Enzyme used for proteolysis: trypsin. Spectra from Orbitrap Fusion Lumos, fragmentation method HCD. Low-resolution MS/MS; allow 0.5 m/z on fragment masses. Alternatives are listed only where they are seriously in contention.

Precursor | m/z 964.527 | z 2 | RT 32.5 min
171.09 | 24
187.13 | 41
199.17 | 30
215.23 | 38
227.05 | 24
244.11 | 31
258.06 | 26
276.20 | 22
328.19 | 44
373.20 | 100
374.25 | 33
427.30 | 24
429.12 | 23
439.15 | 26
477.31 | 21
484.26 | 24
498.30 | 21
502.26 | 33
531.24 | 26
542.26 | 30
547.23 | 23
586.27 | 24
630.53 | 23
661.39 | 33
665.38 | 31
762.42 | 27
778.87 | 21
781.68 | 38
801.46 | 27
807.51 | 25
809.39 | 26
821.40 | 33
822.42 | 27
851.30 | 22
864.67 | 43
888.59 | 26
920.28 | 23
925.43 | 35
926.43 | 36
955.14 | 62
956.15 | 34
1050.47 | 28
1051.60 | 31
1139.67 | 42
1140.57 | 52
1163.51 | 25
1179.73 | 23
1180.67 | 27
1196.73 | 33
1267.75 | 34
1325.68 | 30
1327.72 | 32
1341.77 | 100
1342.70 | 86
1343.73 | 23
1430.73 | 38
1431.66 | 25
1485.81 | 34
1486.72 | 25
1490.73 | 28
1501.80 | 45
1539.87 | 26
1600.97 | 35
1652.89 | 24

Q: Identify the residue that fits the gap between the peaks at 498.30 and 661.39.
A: The distance between the peaks is 163.09, which fits the residue mass of tyrosine (Y), 163.06.

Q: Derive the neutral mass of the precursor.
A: 1927.039 Da [(m/z − 1.00728) × 2].

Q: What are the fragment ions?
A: 276.20 [y2 +EK] | 531.24 [y5 +AAL] | 1196.73 [y11] | 1267.75 [y12 +A] | 1430.73 [y13 +Y] | 1501.80 [y14 +A] | 1600.97 [y15 +V] | 215.23 [b2 +TI] | 328.19 [b3 +L] | 427.30 [b4 +V] | 498.30 [b5 +A] | 661.39 [b6 +Y] | 1539.87 [b15] | 1652.89 [b16 +L] | 1179.73 [y11-17] | 187.13 [a2] | 1431.66 [y13 M+1]

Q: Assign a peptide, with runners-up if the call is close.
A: TILVAYAPRPEGEAALEK [secure, 99%]